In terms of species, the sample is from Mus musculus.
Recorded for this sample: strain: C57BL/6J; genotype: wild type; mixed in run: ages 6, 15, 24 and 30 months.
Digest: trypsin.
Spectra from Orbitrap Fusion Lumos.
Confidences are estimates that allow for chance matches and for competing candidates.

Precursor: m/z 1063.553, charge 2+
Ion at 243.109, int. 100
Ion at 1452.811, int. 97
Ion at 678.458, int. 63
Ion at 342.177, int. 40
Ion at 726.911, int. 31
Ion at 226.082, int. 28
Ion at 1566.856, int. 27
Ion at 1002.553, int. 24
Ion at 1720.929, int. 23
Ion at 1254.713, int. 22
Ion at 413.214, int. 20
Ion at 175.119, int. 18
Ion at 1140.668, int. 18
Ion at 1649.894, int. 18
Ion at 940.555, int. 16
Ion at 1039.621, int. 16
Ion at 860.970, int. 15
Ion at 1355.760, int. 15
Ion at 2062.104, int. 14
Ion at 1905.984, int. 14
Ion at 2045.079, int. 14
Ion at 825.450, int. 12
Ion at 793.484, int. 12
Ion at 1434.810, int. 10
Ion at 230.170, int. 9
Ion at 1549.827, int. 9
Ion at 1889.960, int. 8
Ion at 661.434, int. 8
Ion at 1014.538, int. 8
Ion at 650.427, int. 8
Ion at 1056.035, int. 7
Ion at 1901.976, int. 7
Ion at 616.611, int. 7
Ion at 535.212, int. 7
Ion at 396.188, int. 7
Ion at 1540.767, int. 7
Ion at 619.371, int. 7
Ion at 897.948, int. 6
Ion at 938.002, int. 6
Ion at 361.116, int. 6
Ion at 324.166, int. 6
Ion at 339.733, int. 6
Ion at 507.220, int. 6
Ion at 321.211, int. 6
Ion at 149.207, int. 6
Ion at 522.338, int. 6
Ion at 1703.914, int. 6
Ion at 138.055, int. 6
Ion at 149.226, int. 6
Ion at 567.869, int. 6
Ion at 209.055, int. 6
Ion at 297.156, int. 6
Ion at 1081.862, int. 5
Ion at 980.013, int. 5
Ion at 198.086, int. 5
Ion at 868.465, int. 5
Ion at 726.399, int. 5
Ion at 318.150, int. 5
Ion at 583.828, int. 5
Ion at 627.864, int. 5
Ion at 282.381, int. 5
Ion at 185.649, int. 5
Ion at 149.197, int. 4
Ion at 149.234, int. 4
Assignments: 175.119 = y1 +R | 678.458 = y3 +AK[TMTpro] | 793.484 = y4 +D | 940.555 = y5 +F | 1039.621 = y6 +V | 1140.668 = y7 +T | 1254.713 = y8 +N | 627.864 = y8^2 | 1355.760 = y9 +T | 1452.811 = y10 +P | 726.911 = y10^2 | 1566.856 = y11 +N | 243.109 = b2 +NQ | 342.177 = b3 +V | 413.214 = b4 +A | 661.434 = y3-NH3 | 1434.810 = y10-H2O | 1549.827 = y11-NH3 | 1649.894 = y12-CH4SO | 1720.929 = y13-CH4SO | 226.082 = b2-NH3 | 324.166 = b3-H2O | 396.188 = b4-NH3 | 318.150 = int(VAM[Oxidation]) | 619.371 = int(DAK[TMTpro])
Best hit: NQVAM[Oxidation]NPTNTVFDAK[TMTpro]R
Probability: 99%
Elemental formula: C84[13C]7H149N25[15N]2O29S | Matched intensity: 68% | Bond coverage: 13 of 15 | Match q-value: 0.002 | Protein's organism: Mus musculus | Residues whose order the peaks leave open: N1-Q2, A14-K15